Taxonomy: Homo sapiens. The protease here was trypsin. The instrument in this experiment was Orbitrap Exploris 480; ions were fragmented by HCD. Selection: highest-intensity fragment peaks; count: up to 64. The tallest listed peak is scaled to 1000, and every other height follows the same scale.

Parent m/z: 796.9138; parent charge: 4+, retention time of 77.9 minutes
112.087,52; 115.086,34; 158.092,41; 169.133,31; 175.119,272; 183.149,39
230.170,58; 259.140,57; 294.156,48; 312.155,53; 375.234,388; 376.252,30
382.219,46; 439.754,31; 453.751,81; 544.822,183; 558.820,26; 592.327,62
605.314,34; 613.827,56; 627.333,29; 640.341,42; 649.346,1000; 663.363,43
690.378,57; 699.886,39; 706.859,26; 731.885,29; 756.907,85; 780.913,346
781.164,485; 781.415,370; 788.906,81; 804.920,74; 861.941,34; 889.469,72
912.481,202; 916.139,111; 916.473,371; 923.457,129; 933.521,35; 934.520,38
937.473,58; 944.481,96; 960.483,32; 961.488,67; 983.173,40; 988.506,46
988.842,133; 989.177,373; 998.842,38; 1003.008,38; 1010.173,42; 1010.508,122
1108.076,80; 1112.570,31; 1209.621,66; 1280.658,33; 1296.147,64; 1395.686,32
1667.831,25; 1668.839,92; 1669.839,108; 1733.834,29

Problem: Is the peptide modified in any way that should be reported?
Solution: Modified: yes (a TMTpro tag on the N-terminus and oxidation on M9).

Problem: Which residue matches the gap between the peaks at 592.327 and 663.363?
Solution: The spacing of 71.036 matches alanine (A), whose residue mass is 71.037.

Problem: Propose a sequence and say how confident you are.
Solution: (+304.21)-ASEASRPIM(+15.99)AQNPVDAPGRPEVTDVTR (prob. 0.99)

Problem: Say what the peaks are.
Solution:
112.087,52 [imm R-NH3]; 115.086,34 [unknown]; 158.092,41 [y1-NH3]; 169.133,31 [unknown]; 175.119,272 [y1]; 183.149,39 [unknown]
230.170,58 [unknown]; 259.140,57 [y2-NH3]; 294.156,48 [unknown]; 312.155,53 [internal-PVD]; 375.234,388 [y3]; 376.252,30 [b1]
382.219,46 [internal-APGR]; 439.754,31 [unknown]; 453.751,81 [b6++]; 544.822,183 [unknown]; 558.820,26 [b8++]; 592.327,62 [b3]
605.314,34 [y11-NH3++]; 613.827,56 [y11++]; 627.333,29 [unknown]; 640.341,42 [y12-H2O++]; 649.346,1000 [y12++]; 663.363,43 [b4]
690.378,57 [y6]; 699.886,39 [unknown]; 706.859,26 [y13++]; 731.885,29 [b11++]; 756.907,85 [unknown]; 780.913,346 [precursor-CH4SO++++]
781.164,485 [precursor-CH4SO++++ iso1]; 781.415,370 [precursor-CH4SO++++ iso2]; 788.906,81 [b12++]; 804.920,74 [y15++]; 861.941,34 [y16++]; 889.469,72 [b6-NH3]
912.481,202 [unknown]; 916.139,111 [unknown]; 916.473,371 [y8]; 923.457,129 [unknown]; 933.521,35 [unknown]; 934.520,38 [unknown]
937.473,58 [b24+++]; 944.481,96 [b15++]; 960.483,32 [unknown]; 961.488,67 [y18++]; 983.173,40 [unknown]; 988.506,46 [unknown]
988.842,133 [unknown]; 989.177,373 [unknown]; 998.842,38 [unknown]; 1003.008,38 [unknown]; 1010.173,42 [unknown]; 1010.508,122 [unknown]
1108.076,80 [unknown]; 1112.570,31 [y10-NH3]; 1209.621,66 [y11-NH3]; 1280.658,33 [y12-NH3]; 1296.147,64 [unknown]; 1395.686,32 [y13-NH3]
1667.831,25 [unknown]; 1668.839,92 [unknown]; 1669.839,108 [unknown]; 1733.834,29 [unknown]